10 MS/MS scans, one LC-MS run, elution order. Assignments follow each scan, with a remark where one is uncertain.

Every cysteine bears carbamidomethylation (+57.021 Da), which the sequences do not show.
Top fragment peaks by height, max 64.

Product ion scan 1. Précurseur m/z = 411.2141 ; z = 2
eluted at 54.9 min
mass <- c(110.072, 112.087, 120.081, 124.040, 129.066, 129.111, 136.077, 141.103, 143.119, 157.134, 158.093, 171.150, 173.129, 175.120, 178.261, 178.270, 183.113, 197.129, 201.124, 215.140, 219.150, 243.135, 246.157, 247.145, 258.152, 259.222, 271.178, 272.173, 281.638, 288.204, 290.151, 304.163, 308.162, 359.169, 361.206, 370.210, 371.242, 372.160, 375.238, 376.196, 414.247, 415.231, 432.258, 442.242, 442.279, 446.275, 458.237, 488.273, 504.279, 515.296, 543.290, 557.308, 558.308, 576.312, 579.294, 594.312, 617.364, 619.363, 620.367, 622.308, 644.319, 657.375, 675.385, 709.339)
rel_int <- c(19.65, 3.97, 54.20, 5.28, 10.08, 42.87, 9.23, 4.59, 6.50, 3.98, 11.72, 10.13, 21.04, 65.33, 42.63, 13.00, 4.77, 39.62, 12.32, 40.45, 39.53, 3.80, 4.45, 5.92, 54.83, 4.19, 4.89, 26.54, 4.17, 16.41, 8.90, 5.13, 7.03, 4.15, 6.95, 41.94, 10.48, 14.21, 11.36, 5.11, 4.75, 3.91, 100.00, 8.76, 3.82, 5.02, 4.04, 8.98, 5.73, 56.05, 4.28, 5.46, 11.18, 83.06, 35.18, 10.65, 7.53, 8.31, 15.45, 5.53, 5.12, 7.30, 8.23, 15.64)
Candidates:
#1 EIM(ox)GSIR 99%
Modified residues: oxidation on M3 | Calculated monoisotopic mass: 820.4113 Da | Precursor error: +2.9 ppm | Bond coverage: 5 of 6 | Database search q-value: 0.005 | Neutral mass: 820.414 Da
Fragment ions: 175.120 is y1, 288.204 is y2, 375.238 is y3, 432.258 is y4, 579.294 is y5, 290.151 is y5^2+, 243.135 is b2, 158.093 is y1-17, 271.178 is y2-17, 414.247 is y4-18, 415.231 is y4-17, 515.296 is y5-64, 258.152 is y5-64^2+, 281.638 is y5-17^2+, 372.160 is b3-18, 215.140 is a2, 112.087 is imm. R-17

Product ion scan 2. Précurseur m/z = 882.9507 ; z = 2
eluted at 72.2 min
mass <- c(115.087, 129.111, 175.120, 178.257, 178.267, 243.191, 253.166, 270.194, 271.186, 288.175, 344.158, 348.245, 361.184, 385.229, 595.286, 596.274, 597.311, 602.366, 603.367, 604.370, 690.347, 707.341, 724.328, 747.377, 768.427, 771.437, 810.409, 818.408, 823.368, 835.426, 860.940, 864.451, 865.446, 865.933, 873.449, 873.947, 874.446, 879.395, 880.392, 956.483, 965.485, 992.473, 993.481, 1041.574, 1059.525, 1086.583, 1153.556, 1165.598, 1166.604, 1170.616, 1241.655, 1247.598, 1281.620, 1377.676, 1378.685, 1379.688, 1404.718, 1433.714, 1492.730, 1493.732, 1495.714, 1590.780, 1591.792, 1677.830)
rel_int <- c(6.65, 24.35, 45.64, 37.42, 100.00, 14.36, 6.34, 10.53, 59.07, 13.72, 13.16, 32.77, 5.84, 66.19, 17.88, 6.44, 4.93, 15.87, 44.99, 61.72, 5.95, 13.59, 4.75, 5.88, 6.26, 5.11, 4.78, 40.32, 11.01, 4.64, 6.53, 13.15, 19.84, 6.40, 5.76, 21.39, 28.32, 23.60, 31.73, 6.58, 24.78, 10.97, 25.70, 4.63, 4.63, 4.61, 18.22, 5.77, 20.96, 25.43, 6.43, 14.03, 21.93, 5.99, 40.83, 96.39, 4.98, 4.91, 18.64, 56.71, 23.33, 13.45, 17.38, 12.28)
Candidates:
#1 LRDVQSQTLEAYGER 99%
Modified residues: none | Calculated monoisotopic mass: 1763.8802 Da | Precursor error: +3.7 ppm | Bond coverage: 8 of 14 | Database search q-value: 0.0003 | Neutral mass: 1763.887 Da
Fragment ions: 175.120 is y1, 361.184 is y3, 595.286 is y5, 724.328 is y6, 1153.556 is y10, 1281.620 is y11, 1495.714 is y13, 270.194 is b2, 1041.574 is b9, 1170.616 is b10, 1241.655 is b11, 1404.718 is b12, 1590.780 is b14, 344.158 is y3-17, 253.166 is b2-17, 810.409 is b7-17, 873.947 is p-18^2+, 874.446 is p-17^2+, 1591.792 is b14 isotope

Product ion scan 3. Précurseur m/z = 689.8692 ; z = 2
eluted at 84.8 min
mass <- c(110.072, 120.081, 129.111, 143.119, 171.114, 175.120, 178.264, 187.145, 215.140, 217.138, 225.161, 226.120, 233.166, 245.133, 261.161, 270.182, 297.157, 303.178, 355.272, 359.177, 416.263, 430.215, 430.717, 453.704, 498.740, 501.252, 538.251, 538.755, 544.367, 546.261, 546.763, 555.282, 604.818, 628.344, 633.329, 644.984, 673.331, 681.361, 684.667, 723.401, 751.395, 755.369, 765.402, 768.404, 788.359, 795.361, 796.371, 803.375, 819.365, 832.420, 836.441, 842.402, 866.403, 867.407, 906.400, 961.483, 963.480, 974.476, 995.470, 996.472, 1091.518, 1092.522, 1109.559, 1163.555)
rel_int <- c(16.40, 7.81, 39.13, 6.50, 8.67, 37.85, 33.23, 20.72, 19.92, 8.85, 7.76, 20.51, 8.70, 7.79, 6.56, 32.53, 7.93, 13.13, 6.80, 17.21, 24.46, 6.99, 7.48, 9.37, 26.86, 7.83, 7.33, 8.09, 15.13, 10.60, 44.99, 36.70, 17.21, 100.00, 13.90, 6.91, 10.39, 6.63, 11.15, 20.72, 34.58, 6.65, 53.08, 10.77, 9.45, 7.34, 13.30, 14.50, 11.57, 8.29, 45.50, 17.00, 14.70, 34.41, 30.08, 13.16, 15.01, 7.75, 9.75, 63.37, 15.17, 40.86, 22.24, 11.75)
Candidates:
#1 LGVLCAHPDLAGR 99%
Modified residues: only the fixed ones | Calculated monoisotopic mass: 1377.7187 Da | Precursor error: +3.7 ppm | Bond coverage: 10 of 12 | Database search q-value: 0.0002 | Neutral mass: 1377.724 Da
Fragment ions: 175.120 is y1, 303.178 is y3, 416.263 is y4, 628.344 is y6, 765.402 is y7, 836.441 is y8, 996.472 is y9, 498.740 is y9^2+, 1109.559 is y10, 555.282 is y10^2+, 604.818 is y11^2+, 633.329 is y12^2+, 171.114 is b2, 270.182 is b3, 751.395 is b7, 963.480 is b9, 1092.522 is y10-17, 546.763 is y10-17^2+, 143.119 is a2, 723.401 is a7, 681.361 is p-17^2+, 430.215 is int(GVLC), 110.072 is imm. H

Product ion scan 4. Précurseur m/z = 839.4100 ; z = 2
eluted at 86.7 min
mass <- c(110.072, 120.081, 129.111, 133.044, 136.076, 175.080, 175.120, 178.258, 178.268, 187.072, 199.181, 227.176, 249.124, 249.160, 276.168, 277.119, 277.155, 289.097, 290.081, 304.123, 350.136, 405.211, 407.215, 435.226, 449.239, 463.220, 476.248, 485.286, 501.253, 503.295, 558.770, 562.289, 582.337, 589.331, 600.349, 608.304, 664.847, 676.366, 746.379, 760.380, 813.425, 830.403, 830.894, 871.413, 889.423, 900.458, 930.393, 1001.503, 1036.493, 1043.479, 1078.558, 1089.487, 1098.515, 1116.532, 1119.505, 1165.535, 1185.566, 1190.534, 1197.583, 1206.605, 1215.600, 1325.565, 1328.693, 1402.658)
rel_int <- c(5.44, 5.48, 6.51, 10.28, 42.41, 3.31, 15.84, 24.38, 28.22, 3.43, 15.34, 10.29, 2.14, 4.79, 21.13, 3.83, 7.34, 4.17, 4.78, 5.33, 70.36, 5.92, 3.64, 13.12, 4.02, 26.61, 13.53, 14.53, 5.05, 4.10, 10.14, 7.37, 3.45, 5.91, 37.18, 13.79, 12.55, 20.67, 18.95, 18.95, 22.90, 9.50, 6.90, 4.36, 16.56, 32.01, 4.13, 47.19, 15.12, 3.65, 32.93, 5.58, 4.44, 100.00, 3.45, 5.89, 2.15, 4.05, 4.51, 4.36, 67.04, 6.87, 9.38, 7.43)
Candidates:
#1 ADYLVDTSHSIAETR 99%
Modified residues: none | Calculated monoisotopic mass: 1676.8006 Da | Precursor error: +2.9 ppm | Bond coverage: 13 of 14 | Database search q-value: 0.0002 | Neutral mass: 1676.805 Da
Fragment ions: 175.120 is y1, 276.168 is y2, 405.211 is y3, 476.248 is y4, 589.331 is y5, 676.366 is y6, 813.425 is y7, 407.215 is y7^2+, 900.458 is y8, 1001.503 is y9, 501.253 is y9^2+, 1116.532 is y10, 558.770 is y10^2+, 1215.600 is y11, 608.304 is y11^2+, 1328.693 is y12, 664.847 is y12^2+, 746.379 is y13^2+, 187.072 is b2, 350.136 is b3, 463.220 is b4, 562.289 is b5, 1089.487 is b10, 1402.658 is b13, 1098.515 is y10-18, 1197.583 is y11-18, 435.226 is a4, 830.403 is p-18^2+, 830.894 is p-17^2+, 249.160 is int(YL-28), 277.155 is int(YL), 110.072 is imm. H, 136.076 is imm. Y

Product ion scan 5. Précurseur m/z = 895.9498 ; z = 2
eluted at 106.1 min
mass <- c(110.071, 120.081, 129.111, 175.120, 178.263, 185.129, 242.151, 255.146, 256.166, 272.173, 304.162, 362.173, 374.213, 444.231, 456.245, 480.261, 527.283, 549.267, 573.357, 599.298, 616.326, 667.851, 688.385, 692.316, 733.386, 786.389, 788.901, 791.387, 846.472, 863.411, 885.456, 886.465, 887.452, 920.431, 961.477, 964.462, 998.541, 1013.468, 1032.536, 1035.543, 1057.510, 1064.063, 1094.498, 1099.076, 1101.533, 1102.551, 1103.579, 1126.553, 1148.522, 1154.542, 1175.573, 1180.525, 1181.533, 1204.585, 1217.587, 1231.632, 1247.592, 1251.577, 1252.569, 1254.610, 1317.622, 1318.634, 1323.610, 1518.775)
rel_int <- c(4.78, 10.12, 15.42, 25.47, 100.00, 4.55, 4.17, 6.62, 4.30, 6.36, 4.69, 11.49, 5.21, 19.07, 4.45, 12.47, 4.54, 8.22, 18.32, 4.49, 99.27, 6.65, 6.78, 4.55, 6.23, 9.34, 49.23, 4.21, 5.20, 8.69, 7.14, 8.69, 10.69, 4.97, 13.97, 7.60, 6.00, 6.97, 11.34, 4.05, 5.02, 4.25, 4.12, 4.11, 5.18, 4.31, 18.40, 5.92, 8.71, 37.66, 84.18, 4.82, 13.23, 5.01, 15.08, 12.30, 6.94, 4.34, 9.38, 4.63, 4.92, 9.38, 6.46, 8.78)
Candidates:
#1 VDIQAVYDRDPACLR 90%
Modified residues: only the fixed ones | Calculated monoisotopic mass: 1789.8781 Da | Precursor error: +3.9 ppm | Bond coverage: 6 of 14 | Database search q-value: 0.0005 | Neutral mass: 1789.885 Da
Fragment ions: 175.120 is y1, 616.326 is y5, 887.452 is y7, 444.231 is y7^2+, 788.901 is y13^2+, 456.245 is b4, 527.283 is b5, 1175.573 is b10, 599.298 is y5-17, 1148.522 is y9-17, 1247.592 is y10-17, 1318.634 is y11-17, 1254.610 is b11-18

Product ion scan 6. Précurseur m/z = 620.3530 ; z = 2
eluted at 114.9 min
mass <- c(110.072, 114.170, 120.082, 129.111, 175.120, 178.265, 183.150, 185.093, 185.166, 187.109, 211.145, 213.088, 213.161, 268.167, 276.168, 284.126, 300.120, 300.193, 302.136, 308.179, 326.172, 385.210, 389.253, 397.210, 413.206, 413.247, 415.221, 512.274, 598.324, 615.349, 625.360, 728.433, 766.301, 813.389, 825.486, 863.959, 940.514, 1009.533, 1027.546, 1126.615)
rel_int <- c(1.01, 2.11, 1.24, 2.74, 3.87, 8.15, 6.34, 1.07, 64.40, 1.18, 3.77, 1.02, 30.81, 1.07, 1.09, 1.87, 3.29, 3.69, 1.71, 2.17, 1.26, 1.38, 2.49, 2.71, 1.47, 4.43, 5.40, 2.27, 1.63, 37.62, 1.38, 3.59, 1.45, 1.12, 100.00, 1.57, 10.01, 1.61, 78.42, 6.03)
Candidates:
#1 IVSDPIPELTR 99%
Modified residues: none | Calculated monoisotopic mass: 1238.6871 Da | Precursor error: +3.5 ppm | Bond coverage: 9 of 10 | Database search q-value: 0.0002 | Neutral mass: 1238.691 Da
Fragment ions: 175.120 is y1, 276.168 is y2, 389.253 is y3, 615.349 is y5, 308.179 is y5^2+, 728.433 is y6, 825.486 is y7, 413.247 is y7^2+, 940.514 is y8, 1027.546 is y9, 1126.615 is y10, 213.161 is b2, 300.193 is b3, 415.221 is b4, 512.274 is b5, 625.360 is b6, 598.324 is y5-17, 1009.533 is y9-18, 397.210 is b4-18, 185.166 is a2, 183.150 is int(PI-28), 185.093 is int(DP-28), 187.109 is int(VS), 211.145 is int(PI), 213.088 is int(DP), 284.126 is int(VSD-18), 300.120 is int(SDP), 302.136 is int(VSD), 326.172 is int(DPI), 413.206 is int(SDPI)

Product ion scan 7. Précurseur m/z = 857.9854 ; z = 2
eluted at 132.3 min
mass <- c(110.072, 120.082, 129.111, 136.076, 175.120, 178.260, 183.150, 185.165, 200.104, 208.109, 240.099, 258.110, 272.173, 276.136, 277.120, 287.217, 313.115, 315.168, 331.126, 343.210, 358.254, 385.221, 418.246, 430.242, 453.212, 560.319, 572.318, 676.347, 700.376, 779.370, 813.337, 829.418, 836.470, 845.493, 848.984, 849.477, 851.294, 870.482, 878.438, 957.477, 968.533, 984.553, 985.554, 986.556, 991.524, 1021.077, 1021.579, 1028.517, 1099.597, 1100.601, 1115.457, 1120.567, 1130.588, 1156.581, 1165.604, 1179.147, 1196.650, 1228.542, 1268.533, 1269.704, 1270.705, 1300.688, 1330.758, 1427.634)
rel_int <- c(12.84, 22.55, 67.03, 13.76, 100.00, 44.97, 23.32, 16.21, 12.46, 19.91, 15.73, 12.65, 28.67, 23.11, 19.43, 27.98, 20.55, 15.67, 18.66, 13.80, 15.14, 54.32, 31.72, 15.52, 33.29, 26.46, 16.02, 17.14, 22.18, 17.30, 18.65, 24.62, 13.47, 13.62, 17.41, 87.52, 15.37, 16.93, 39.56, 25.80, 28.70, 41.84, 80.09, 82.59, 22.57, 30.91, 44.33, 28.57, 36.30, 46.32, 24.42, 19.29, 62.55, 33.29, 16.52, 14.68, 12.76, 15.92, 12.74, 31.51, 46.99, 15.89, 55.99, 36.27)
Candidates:
#1 RLDFTVIGPAVNVASR 60%
#2 none of these 40%
Neutral mass: 1713.956 Da
Fragment ions: 175.120 is y1, 870.482 is y9, 1330.758 is y13, 385.221 is b3, 845.493 is b7, 848.984 is p-18^2+, 849.477 is p-17^2+, 120.082 is imm. F

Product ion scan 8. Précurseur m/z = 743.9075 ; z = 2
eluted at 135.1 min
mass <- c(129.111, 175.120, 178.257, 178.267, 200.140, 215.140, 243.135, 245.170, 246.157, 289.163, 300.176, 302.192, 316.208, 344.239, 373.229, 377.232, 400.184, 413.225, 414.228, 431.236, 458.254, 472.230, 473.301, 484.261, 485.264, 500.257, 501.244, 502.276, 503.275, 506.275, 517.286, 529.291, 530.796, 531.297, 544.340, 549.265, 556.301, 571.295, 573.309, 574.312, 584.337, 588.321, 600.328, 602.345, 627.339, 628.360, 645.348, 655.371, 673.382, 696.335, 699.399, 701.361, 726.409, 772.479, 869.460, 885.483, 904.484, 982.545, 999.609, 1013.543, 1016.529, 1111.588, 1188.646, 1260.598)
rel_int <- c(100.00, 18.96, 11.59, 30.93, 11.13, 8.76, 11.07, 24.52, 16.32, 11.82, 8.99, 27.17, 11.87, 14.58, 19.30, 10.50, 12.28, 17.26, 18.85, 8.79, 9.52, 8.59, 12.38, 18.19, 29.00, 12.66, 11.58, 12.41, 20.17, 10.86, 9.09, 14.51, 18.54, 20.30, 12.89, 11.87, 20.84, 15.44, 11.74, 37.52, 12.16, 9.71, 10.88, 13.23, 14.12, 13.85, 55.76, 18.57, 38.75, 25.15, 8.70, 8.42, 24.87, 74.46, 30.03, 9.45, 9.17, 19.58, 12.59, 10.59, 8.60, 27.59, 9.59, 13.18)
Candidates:
#1 QFVVQALSIPDNR 90%
Modified residues: none | Calculated monoisotopic mass: 1485.7940 Da | Precursor error: +4.3 ppm | Bond coverage: 6 of 12 | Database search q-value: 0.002 | Neutral mass: 1485.800 Da
Fragment ions: 175.120 is y1, 289.163 is y2, 501.244 is y4, 701.361 is y6, 885.483 is y8, 1013.543 is y9

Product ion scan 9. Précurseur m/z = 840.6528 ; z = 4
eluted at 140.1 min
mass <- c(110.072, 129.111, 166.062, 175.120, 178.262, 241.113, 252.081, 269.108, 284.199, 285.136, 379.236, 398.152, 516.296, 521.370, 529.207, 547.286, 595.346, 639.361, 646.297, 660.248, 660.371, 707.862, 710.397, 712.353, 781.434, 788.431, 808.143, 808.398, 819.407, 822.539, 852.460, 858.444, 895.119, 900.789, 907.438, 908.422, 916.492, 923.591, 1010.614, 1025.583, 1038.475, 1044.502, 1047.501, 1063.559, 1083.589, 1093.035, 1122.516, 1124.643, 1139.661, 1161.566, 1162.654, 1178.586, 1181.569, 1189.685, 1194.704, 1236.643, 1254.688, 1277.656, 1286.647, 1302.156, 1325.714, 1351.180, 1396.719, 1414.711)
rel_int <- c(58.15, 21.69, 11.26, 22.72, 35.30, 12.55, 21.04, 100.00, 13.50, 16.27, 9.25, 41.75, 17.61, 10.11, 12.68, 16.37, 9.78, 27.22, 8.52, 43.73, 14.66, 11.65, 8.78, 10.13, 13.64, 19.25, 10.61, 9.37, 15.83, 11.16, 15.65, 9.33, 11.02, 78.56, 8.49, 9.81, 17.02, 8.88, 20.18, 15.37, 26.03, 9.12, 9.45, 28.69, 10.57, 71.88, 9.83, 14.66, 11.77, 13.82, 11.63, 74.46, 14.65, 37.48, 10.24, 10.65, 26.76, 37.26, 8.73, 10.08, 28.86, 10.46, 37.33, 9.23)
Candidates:
#1 MHEFDPPLAHPGEADLTSHVDFQQLAETAR 99%
Modified residues: none | Calculated monoisotopic mass: 3358.5677 Da | Precursor error: +4.3 ppm | Bond coverage: 17 of 29 | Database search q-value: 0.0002 | Neutral mass: 3358.582 Da
Fragment ions: 175.120 is y1, 547.286 is y5, 660.371 is y6, 788.431 is y7, 916.492 is y8, 1063.559 is y9, 1178.586 is y10, 1277.656 is y11, 1414.711 is y12, 707.862 is y12^2+, 858.444 is y15^2+, 1044.502 is y19^2+, 1093.035 is y20^2+, 1161.566 is y21^2+, 1302.156 is y24^2+, 900.789 is y25^3+, 269.108 is b2, 398.152 is b3, 660.248 is b5, 1038.475 is b9, 907.438 is y16-17^2+, 241.113 is a2, 379.236 is int(PPLA), 516.296 is int(PPLAH), 529.207 is int(HEFD), 110.072 is imm. H

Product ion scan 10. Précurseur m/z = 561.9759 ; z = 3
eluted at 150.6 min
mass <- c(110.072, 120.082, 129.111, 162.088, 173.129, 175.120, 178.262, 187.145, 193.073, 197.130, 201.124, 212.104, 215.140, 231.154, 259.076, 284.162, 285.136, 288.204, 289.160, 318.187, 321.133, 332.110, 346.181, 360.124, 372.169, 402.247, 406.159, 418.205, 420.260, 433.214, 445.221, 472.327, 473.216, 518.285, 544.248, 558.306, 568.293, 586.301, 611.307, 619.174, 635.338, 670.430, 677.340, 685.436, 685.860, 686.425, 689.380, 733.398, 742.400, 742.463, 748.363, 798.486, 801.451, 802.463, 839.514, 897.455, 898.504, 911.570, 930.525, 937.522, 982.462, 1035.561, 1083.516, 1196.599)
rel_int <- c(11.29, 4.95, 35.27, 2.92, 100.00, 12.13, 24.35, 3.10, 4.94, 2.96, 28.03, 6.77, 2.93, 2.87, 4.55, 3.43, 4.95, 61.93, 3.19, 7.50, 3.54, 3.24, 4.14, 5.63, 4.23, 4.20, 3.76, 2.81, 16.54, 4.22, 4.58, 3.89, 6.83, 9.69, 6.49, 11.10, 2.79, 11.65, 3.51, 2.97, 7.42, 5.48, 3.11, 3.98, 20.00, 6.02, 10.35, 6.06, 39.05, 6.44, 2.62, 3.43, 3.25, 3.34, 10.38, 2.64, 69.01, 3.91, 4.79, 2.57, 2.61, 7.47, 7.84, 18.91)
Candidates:
#1 SILTSFHPDVLADIR 99%
Modified residues: none | Calculated monoisotopic mass: 1682.8992 Da | Precursor error: +4.0 ppm | Bond coverage: 9 of 14 | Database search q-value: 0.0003 | Neutral mass: 1682.906 Da
Fragment ions: 175.120 is y1, 288.204 is y2, 686.425 is y6, 801.451 is y7, 898.504 is y8, 1035.561 is y9, 518.285 is y9^2+, 635.338 is y11^2+, 685.860 is y12^2+, 742.400 is y13^2+, 201.124 is b2, 733.398 is y13-18^2+, 173.129 is a2, 187.145 is int(LT-28), 197.130 is int(LT-18), 215.140 is int(LT), 285.136 is int(FH), 372.169 is int(SFH), 473.216 is int(TSFH), 611.307 is int(PDVLAD), 110.072 is imm. H, 120.082 is imm. F

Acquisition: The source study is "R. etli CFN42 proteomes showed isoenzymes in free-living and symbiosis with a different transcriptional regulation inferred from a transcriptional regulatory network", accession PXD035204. Origin (species): Rhizobium etli CFN 42. Comparative proteomics of Rhizobium etli CFN42 grown free-living for 6 h in ammonium-succinate minimal medium versus bacteroids isolated from Phaseolus vulgaris nodules at 18 days post-inoculation. Protein profiles were used to identify condition-specific isoenzymes and to infer transcriptional regulatory networks for each state. The sample: strain: CFN42; material: bacteroids from root nodules; setting: symbiosis with Phaseolus vulgaris; time: 18 days post-inoculation. The proteins were cleaved with trypsin. Setup: LTQ, HCD.